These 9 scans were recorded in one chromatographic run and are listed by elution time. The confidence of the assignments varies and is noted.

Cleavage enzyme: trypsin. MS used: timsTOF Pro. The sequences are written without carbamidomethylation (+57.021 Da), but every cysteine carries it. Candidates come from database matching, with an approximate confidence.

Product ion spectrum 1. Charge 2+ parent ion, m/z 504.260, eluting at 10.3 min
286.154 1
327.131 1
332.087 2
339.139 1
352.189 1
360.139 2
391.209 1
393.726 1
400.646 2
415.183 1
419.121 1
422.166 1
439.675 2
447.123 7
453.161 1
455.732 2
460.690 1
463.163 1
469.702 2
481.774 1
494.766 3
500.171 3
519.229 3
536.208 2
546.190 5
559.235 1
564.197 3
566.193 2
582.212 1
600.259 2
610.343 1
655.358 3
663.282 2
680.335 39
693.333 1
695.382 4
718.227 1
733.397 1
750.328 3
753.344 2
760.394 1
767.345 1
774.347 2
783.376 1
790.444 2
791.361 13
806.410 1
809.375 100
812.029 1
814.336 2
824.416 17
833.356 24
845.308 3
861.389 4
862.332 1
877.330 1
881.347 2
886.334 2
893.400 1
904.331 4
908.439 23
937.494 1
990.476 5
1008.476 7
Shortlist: unidentified
Neutral mass: 1006.505 Da

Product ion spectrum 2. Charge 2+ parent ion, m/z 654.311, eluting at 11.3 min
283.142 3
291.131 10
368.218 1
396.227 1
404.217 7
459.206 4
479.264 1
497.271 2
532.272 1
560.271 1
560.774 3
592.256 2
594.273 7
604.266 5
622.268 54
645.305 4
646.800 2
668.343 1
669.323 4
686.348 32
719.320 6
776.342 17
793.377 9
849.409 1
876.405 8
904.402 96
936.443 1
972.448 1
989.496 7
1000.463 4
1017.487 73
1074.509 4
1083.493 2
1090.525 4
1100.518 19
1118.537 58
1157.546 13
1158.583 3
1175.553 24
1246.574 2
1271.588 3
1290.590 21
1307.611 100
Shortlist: unknown
Neutral mass: 1306.607 Da

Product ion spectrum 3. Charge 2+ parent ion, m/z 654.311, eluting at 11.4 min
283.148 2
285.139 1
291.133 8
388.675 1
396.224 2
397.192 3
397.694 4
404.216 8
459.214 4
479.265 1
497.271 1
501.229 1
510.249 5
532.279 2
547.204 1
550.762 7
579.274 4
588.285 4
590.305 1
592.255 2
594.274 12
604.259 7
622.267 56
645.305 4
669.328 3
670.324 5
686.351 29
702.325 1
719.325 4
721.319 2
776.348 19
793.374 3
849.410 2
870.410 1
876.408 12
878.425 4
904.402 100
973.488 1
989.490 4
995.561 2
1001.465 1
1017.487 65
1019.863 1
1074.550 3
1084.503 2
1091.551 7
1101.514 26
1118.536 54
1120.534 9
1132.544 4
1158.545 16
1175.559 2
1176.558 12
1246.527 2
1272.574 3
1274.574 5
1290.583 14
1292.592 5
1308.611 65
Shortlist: no reliable match
Neutral mass: 1306.607 Da

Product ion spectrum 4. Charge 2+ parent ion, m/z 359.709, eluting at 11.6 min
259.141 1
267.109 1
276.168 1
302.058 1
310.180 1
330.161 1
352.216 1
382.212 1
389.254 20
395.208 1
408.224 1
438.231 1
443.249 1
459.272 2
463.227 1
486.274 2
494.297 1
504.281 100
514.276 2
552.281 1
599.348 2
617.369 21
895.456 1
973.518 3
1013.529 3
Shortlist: no confident match
Neutral mass: 717.403 Da

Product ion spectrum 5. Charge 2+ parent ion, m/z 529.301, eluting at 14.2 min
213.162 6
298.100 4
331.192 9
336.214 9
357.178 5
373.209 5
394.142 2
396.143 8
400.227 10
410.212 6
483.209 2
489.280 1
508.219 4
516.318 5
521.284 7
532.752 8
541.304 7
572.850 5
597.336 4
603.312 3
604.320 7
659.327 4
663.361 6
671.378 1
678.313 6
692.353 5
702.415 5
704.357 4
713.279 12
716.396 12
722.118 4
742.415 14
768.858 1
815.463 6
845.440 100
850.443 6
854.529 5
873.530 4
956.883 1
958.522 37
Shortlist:
* VLELFDPPK (55%)
* none of these (45%)
Neutral mass: 1056.587 Da
Fragment matches:
213.162 6 b_2
298.100 4 none
331.192 9 none
336.214 9 none
357.178 5 none
373.209 5 none
394.142 2 none
396.143 8 none
400.227 10 none
410.212 6 none
483.209 2 none
489.280 1 none
508.219 4 none
516.318 5 none
521.284 7 none
532.752 8 none
541.304 7 none
572.850 5 none
597.336 4 none
603.312 3 y_5
604.320 7 none
659.327 4 none
663.361 6 none
671.378 1 none
678.313 6 none
692.353 5 none
702.415 5 none
704.357 4 none
713.279 12 none
716.396 12 y_6
722.118 4 none
742.415 14 none
768.858 1 none
815.463 6 none
845.440 100 y_7
850.443 6 none
854.529 5 none
873.530 4 none
956.883 1 none
958.522 37 y_8

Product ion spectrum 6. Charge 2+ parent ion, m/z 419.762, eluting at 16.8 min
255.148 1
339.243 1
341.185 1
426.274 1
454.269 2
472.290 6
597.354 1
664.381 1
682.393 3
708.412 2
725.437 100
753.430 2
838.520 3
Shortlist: none found
Neutral mass: 837.509 Da

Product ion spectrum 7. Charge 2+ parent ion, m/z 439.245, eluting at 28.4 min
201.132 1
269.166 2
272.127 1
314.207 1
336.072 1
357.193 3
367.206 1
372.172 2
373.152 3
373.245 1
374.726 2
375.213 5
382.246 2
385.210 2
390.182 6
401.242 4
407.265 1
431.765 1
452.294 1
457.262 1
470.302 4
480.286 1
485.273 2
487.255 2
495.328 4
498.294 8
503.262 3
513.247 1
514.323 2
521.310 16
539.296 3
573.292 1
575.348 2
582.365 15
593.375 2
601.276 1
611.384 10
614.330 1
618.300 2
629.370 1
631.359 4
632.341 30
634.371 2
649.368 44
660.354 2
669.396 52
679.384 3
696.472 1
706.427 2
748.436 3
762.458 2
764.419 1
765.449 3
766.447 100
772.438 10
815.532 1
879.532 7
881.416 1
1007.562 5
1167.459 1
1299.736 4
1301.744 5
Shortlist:
* DLQNFLK (90%)
Modifications: none
Backbone bonds with an ion: 5 of 6
Neutral mass: 876.475 Da
Fragment matches:
201.132 1 none
269.166 2 none
272.127 1 none
314.207 1 none
336.072 1 none
357.193 3 none
367.206 1 none
372.172 2 none
373.152 3 none
373.245 1 none
374.726 2 none
375.213 5 none
382.246 2 none
385.210 2 none
390.182 6 none
401.242 4 none
407.265 1 y_3
431.765 1 none
452.294 1 none
457.262 1 none
470.302 4 none
480.286 1 none
485.273 2 none
487.255 2 none
495.328 4 none
498.294 8 none
503.262 3 internal LQNF
513.247 1 none
514.323 2 none
521.310 16 y_4
539.296 3 none
573.292 1 none
575.348 2 none
582.365 15 none
593.375 2 none
601.276 1 none
611.384 10 none
614.330 1 none
618.300 2 b_5
629.370 1 none
631.359 4 none
632.341 30 y_5-NH3
634.371 2 none
649.368 44 y_5
660.354 2 none
669.396 52 none
679.384 3 none
696.472 1 none
706.427 2 none
748.436 3 none
762.458 2 y_6
764.419 1 none
765.449 3 none
766.447 100 none
772.438 10 none
815.532 1 none
879.532 7 none
881.416 1 none
1007.562 5 none
1167.459 1 none
1299.736 4 none
1301.744 5 none

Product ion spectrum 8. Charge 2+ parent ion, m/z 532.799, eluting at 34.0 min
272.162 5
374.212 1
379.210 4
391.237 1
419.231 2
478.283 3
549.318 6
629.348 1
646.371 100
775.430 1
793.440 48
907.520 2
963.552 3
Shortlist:
* VYRRAGSQK (45%)
* none of these (55%)
Neutral mass: 1063.583 Da
Fragment matches:
272.162 5 none
374.212 1 none
379.210 4 none
391.237 1 none
419.231 2 y_4
478.283 3 none
549.318 6 none
629.348 1 b_5-NH3
646.371 100 b_5
775.430 1 none
793.440 48 none
907.520 2 none
963.552 3 none

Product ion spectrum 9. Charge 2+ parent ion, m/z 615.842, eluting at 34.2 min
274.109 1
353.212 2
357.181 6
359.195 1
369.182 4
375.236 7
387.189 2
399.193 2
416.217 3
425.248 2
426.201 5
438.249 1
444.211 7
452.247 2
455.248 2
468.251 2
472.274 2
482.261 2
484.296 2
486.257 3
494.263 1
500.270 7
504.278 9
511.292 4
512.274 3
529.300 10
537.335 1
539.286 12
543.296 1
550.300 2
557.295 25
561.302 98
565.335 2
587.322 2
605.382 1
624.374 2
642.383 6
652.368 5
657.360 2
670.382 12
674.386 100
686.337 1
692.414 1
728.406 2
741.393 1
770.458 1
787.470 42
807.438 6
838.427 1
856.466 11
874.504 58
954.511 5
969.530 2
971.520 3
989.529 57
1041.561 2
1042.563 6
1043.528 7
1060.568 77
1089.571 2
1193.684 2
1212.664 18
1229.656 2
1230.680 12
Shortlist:
* ENISLLEKER (85%)
* none of these (15%)
Modifications: none
Backbone bonds with an ion: 4 of 9
Neutral mass: 1229.669 Da
Fragment matches:
274.109 1 none
353.212 2 none
357.181 6 b_3
359.195 1 none
369.182 4 none
375.236 7 none
387.189 2 internal EKE
399.193 2 none
416.217 3 a_4
425.248 2 none
426.201 5 b_4-H2O
438.249 1 none
444.211 7 b_4
452.247 2 none
455.248 2 none
468.251 2 none
472.274 2 none
482.261 2 none
484.296 2 none
486.257 3 none
494.263 1 none
500.270 7 internal LEKE
504.278 9 none
511.292 4 none
512.274 3 none
529.300 10 a_5
537.335 1 none
539.286 12 b_5-H2O
543.296 1 y_4-H2O
550.300 2 none
557.295 25 b_5
561.302 98 y_4
565.335 2 none
587.322 2 none
605.382 1 none
624.374 2 none
642.383 6 a_6
652.368 5 b_6-H2O
657.360 2 y_5-NH3
670.382 12 b_6
674.386 100 y_5
686.337 1 none
692.414 1 none
728.406 2 none
741.393 1 none
770.458 1 none
787.470 42 y_6
807.438 6 none
838.427 1 none
856.466 11 none
874.504 58 y_7
954.511 5 none
969.530 2 none
971.520 3 none
989.529 57 none
1041.561 2 none
1042.563 6 none
1043.528 7 none
1060.568 77 none
1089.571 2 none
1193.684 2 none
1212.664 18 none
1229.656 2 none
1230.680 12 parent